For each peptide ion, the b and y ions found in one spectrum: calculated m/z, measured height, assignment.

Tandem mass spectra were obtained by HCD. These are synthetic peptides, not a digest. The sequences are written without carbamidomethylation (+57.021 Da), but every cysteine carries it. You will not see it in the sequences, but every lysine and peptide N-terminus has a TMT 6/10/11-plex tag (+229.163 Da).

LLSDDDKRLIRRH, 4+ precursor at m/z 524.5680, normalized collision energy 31
156.0768  100.0% = y1
312.1779  3.3% = y2
343.2543  9.8% = b1
403.2736  65.6% = y7+++
441.6159  36.1% = y8+++
456.3383  1.6% = b2
479.9582  49.2% = y9+++
543.3309  3.3% = b10+++
595.3647  9.8% = b11+++
623.3582  3.3% = b7++
647.3984  42.6% = b12+++
658.3973  27.9% = b4
773.4243  18.0% = b5
888.4512  31.2% = b6

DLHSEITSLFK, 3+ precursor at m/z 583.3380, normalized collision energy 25
262.1757  1.0% = y2++
298.1737  5.0% = b3++
318.7177  2.0% = y3++
341.6897  6.0% = b4++
345.1971  3.0% = b1
376.2757  33.0% = y1
406.2110  66.0% = b5++
412.7576  2.0% = y5++
458.2812  2.0% = b2
462.7531  58.0% = b6++
513.2769  40.0% = b7++
523.3442  100.0% = y2
556.7929  31.0% = b8++
595.3401  10.0% = b3
613.3349  14.0% = b9++
636.4282  25.0% = y3
682.3721  2.0% = b4
686.8691  7.0% = b10++
702.4084  2.0% = y10++
723.4603  35.0% = y4
811.4147  3.0% = b5
824.5079  29.0% = y5
924.4988  3.0% = b6
937.5920  5.0% = y6
1066.6345  1.0% = y7

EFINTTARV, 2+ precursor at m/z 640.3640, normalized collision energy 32
274.1874  5.6% = y2
345.2245  11.1% = y3
359.2128  83.3% = b1
446.2722  5.6% = y4
506.2812  38.9% = b2
547.3198  11.1% = y5
581.8245  100.0% = b8++
619.3653  44.4% = b3
661.3628  22.2% = y6
733.4082  22.2% = b4
774.4468  16.7% = y7
834.4559  16.7% = b5
921.5153  33.3% = y8
935.5035  11.1% = b6
1006.5406  11.1% = b7

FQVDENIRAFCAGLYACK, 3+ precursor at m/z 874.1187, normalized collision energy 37
376.2757  69.2% = y1
377.2386  69.2% = b1
505.2972  69.2% = b2
536.3064  69.2% = y2
604.3656  38.5% = b3
607.3435  76.9% = y3
616.3353  23.1% = b8++
719.3926  100.0% = b4
770.4068  61.5% = y4
773.3970  7.7% = y11++
829.9390  7.7% = y12++
848.4351  30.8% = b5
869.4326  30.8% = b13++
883.4909  15.4% = y5
886.9605  23.1% = y13++
925.9747  23.1% = b14++
940.5123  30.8% = y6
951.4818  76.9% = y14++
962.4781  53.9% = b6
1007.5063  15.4% = b15++
1008.9953  15.4% = y15++
1011.5494  23.1% = y7
1043.0249  15.4% = b16++
1075.5621  23.1% = b7
1122.5587  23.1% = y17++
1171.5801  15.4% = y8

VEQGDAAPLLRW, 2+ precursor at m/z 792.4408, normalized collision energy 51
205.0972  4.0% = y1
329.2386  34.0% = b1
361.1983  6.0% = y2
458.2812  36.0% = b2
474.2823  2.0% = y3
586.3398  12.0% = b3
643.3613  8.0% = b4
684.4191  3.0% = y5
755.4563  2.0% = y6
758.3882  100.0% = b5
826.4934  8.0% = y7
829.4253  34.0% = b6
900.4624  14.0% = b7

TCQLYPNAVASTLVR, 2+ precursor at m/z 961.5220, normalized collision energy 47
175.1190  85.0% = y1
274.1874  11.0% = y2
331.2179  57.0% = b1
387.2714  10.0% = y3
488.3191  6.0% = y4
491.2485  63.0% = b2
575.3511  5.0% = y5
619.3071  100.0% = b3
646.3882  6.0% = y6
732.3912  63.0% = b4
745.4567  4.0% = y7
816.4938  5.0% = y8
895.4545  40.0% = b5
930.5367  2.0% = y9
1027.5895  10.0% = y10
1106.5502  4.0% = b7
1177.5873  2.0% = b8
1190.6528  3.0% = y11
1303.7368  2.0% = y12

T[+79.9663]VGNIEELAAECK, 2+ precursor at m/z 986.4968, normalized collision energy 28
376.2757  37.0% = y1
411.1842  100.0% = b1
510.2526  23.0% = b2
536.3064  68.0% = y2
567.2741  20.0% = b3
665.3490  39.0% = y3
681.3170  27.0% = b4
736.3861  55.0% = y4
794.4011  26.0% = b5
807.4232  51.0% = y5
920.5073  48.0% = y6
923.4437  24.0% = b6
1049.5498  36.0% = y7
1052.4863  15.0% = b7
1165.5703  13.0% = b8
1178.5924  38.0% = y8
1236.6074  12.0% = b9
1291.6765  17.0% = y9
1307.6445  5.0% = b10
1405.7195  10.0% = y10
1436.6871  7.0% = b11
1462.7410  34.0% = y11
1561.8093  24.0% = y12

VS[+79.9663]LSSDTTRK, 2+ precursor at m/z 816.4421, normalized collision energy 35
329.2386  79.0% = b1
376.2757  86.0% = y1
468.7692  5.0% = y6++
496.2370  5.0% = b2
512.2852  8.0% = y7++
532.3768  6.0% = y2
568.8273  15.0% = y8++
633.4245  6.0% = y3
734.4722  100.0% = y4
849.4991  7.0% = y5
936.5312  14.0% = y6
1023.5632  31.0% = y7
1136.6472  26.0% = y8

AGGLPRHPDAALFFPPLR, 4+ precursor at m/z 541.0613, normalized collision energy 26
120.0811  66.0% = imm F
175.1190  2.0% = y1
241.6579  35.0% = y4++
315.1921  10.0% = y5++
377.5471  9.0% = b9+++
385.2558  13.0% = y3
388.7263  2.0% = y6++
401.2262  20.0% = b10+++
424.9052  41.0% = b11+++
459.7772  7.0% = b7++
462.5999  22.0% = b12+++
482.3085  100.0% = y4
511.6227  7.0% = b13+++
560.6455  1.0% = b14+++
565.8170  5.0% = b9++
601.3356  10.0% = b10++
629.3770  35.0% = y5
636.8541  78.0% = b11++
693.3962  89.0% = b12++
766.9304  61.0% = b13++
776.4454  21.0% = y6
840.4646  9.0% = b14++
889.5294  2.0% = y7

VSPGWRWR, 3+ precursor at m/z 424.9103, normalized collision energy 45
175.1190  83.0% = y1
329.2386  94.0% = b1
352.1930  2.0% = y4++
361.1983  35.0% = y2
380.7037  2.0% = y5++
416.2707  100.0% = b2
429.2301  12.0% = y6++
472.7461  7.0% = y7++
513.3234  3.0% = b3
570.3448  16.0% = b4
703.3787  1.0% = y4
756.4242  1.0% = b5
760.4001  1.0% = y5
857.4529  3.0% = y6
944.4849  3.0% = y7

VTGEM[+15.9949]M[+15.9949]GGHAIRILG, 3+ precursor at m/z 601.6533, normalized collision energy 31
189.1234  10.0% = y2
329.2386  10.0% = b1
390.2480  60.0% = y7++
418.7587  20.0% = y8++
430.2863  10.0% = b2
447.2694  20.0% = y9++
458.3085  30.0% = y4
487.3078  10.0% = b3
520.7871  20.0% = y10++
571.3926  50.0% = y5
581.2651  40.0% = b9++
594.3048  10.0% = y11++
616.3503  70.0% = b4
616.7837  10.0% = b10++
642.4297  100.0% = y6
763.3857  30.0% = b5
779.4886  40.0% = y7
836.5101  20.0% = y8
893.5316  40.0% = y9

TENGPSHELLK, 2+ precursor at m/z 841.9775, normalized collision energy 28
331.2179  16.0% = b1
376.2757  100.0% = y1
460.2605  65.0% = b2
489.3598  56.0% = y2
574.3034  44.0% = b3
597.8013  19.0% = b9++
602.4438  50.0% = y3
631.3249  46.0% = b4
731.4865  27.0% = y4
815.4097  23.0% = b6
868.5453  30.0% = y5
952.4686  24.0% = b7
1052.6301  31.0% = y7
1081.5111  47.0% = b8
1109.6516  42.0% = y8
1194.5952  28.0% = b9
1223.6946  37.0% = y9
1352.7372  17.0% = y10